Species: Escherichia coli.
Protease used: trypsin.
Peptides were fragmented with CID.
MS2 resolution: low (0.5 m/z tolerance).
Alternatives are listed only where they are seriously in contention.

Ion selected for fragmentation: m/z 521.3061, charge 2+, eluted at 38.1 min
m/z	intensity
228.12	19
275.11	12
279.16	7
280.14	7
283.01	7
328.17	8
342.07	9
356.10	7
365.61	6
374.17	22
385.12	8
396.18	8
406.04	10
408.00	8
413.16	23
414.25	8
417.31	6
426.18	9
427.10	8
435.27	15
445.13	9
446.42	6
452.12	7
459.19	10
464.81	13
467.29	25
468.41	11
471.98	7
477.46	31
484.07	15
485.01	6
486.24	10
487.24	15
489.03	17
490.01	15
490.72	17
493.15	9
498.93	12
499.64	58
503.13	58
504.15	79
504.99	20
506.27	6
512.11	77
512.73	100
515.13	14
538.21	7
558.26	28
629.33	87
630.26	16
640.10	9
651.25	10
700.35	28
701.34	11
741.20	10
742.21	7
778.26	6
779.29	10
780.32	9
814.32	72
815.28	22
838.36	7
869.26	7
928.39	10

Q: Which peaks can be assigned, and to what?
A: 275.11 y3+ +AGK; 374.17 y4+ +V; 487.24 y5+ +I; 558.26 y6+ +A; 629.33 y7+ +A; 700.35 y8+ +A; 814.32 y9+ +N; 928.39 y10+ +N; 464.81 y10++; 228.12 b2+ +IN; 342.07 b3+ +N; 413.16 b4+ +A; 484.07 b5+ +A; 838.36 b9+; 356.10 y4-H2O+; 396.18 b4-NH3+; 538.21 b6-NH3+; 651.25 b7-NH3+; 385.12 a4+; 512.11 parent-H2O++; 414.25 b4+ isotope; 485.01 b5+ isotope; 630.26 y7+ isotope; 701.34 y8+ isotope; 815.28 y9+ isotope

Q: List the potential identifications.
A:
1. INNAAAIVAGK [99%]